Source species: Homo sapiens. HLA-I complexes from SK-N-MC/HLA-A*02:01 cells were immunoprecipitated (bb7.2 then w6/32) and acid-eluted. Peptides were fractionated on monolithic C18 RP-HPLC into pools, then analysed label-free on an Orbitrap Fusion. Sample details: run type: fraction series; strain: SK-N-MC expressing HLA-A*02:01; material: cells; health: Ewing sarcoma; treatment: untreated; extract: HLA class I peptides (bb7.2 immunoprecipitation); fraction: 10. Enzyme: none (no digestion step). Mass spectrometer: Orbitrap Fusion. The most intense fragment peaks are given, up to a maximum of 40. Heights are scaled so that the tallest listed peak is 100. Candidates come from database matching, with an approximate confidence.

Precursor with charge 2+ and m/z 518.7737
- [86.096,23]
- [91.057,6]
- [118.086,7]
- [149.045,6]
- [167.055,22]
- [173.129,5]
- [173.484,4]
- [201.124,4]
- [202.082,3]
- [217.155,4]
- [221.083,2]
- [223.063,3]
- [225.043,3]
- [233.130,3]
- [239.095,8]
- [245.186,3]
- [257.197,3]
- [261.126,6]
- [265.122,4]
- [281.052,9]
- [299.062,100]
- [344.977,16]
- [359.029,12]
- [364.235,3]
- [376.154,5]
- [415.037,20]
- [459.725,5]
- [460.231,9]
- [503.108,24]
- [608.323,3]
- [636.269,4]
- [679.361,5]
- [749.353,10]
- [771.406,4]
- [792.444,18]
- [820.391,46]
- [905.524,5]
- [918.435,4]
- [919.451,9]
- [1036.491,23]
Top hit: M(ox)LDPYIAVV - confident, 99%
Molecular formula: C48H77N9O14S
Calculated monoisotopic mass: 1035.5311 Da
Mass error: +1.7 ppm
Explained intensity: 26%
Backbone bonds with an ion: 6 of 8
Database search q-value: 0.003
Source protein: Vesicular acetylcholine transporter (SLC18A3, Q16572)
Residues: 286-294
Taxon: Homo sapiens
Observed mass: 1035.533 Da
Residues whose order the peaks leave open: M1-L2, P4-Y5
Identified fragments:
- [86.096,23] "L/I immonium"
- [91.057,6] "none"
- [118.086,7] "y1"
- [149.045,6] "none"
- [167.055,22] "none"
- [173.129,5] "none"
- [173.484,4] "none"
- [201.124,4] "none"
- [202.082,3] "none"
- [217.155,4] "y2"
- [221.083,2] "none"
- [223.063,3] "none"
- [225.043,3] "none"
- [233.130,3] "a2"
- [239.095,8] "none"
- [245.186,3] "none"
- [257.197,3] "none"
- [261.126,6] "b2"
- [265.122,4] "none"
- [281.052,9] "none"
- [299.062,100] "none"
- [344.977,16] "none"
- [359.029,12] "none"
- [364.235,3] "none"
- [376.154,5] "b3"
- [415.037,20] "none"
- [459.725,5] "none"
- [460.231,9] "none"
- [503.108,24] "none"
- [608.323,3] "none"
- [636.269,4] "b5"
- [679.361,5] "none"
- [749.353,10] "b6"
- [771.406,4] "none"
- [792.444,18] "none"
- [820.391,46] "b7"
- [905.524,5] "none"
- [918.435,4] "none"
- [919.451,9] "b8"
- [1036.491,23] "none"